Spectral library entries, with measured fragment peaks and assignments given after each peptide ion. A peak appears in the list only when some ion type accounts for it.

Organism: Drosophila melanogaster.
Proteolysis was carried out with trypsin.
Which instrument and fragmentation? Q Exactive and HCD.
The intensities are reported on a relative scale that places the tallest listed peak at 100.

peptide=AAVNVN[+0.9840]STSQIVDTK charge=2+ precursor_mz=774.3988
101.071|30 Imm-Q
115.087|26 a2
129.102|59 y1-H2O
130.086|18 y1-NH3
143.081|69 b2
147.113|33 y1
242.149|47 b3
248.161|42 y2
285.156|44 AVN internal
339.165|17 b4-NH3
356.192|53 b4
363.187|33 y3
455.262|18 b5
462.256|42 y4
575.340|17 y5
891.481|18 y8
978.513|28 y9
1076.504|12 y10-NH3
1093.538|100 y10
1192.606|22 y11
1306.660|13 y12
Posterior probability: 99%